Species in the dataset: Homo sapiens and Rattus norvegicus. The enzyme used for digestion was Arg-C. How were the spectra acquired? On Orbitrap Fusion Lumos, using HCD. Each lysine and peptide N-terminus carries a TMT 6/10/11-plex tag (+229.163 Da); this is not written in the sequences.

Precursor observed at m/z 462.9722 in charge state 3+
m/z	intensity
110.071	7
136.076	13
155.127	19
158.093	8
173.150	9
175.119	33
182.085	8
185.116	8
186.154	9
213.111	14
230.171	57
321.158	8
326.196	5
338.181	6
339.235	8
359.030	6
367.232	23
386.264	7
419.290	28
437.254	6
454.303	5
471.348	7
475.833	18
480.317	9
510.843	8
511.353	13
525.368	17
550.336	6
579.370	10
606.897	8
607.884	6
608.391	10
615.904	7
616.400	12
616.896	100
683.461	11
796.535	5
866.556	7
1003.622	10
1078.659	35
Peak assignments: 175.119 y1 +R; 338.181 y2 +Y; 437.254 y3 +V; 550.336 y4 +I; 454.303 y5(2+) +K; 510.843 y6(2+) +L; 367.232 b1 +H; 480.317 b2 +L; 419.290 b3(2+) +K; 475.833 b4(2+) +I; 525.368 b5(2+) +V; 606.897 b6(2+) +Y; 158.093 y1-NH3; 321.158 y2-NH3; 339.235 a1; 110.071 Imm-H; 136.076 Imm-Y; 230.171 whole tag
Hits:
* HLKIVYR (very strong, 99%)
Elemental formula: C60[13C]8H113N15[15N]2O13
Calculated mass: 1385.8913 Da
Mass error: +2.5 ppm
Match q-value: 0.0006
Measured neutral mass: 1385.895 Da